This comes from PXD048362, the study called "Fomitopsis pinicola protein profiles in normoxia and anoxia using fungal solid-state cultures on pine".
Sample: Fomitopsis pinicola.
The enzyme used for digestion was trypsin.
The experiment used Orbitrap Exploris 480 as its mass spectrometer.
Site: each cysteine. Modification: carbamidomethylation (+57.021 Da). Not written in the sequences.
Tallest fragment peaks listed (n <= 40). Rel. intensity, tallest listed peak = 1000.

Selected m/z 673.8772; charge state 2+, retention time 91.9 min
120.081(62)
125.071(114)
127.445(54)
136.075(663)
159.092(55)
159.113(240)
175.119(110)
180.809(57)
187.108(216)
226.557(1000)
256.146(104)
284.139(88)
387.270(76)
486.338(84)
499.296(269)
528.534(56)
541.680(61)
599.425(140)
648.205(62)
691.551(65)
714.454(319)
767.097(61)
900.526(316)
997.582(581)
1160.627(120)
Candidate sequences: {"SVYPWDIVVVR[Methyl]": 0.45}
Observed mass: 1345.740 Da
Explained peaks:
  136.075 Y immonium
  159.092 W immonium
  159.113 a2
  187.108 b2
  256.146 internal PW-CO
  284.139 internal PW
  387.270 y3
  486.338 y4
  499.296 y8²⁺
  599.425 y5
  714.454 y6
  900.526 y7
  997.582 y8
  1160.627 y9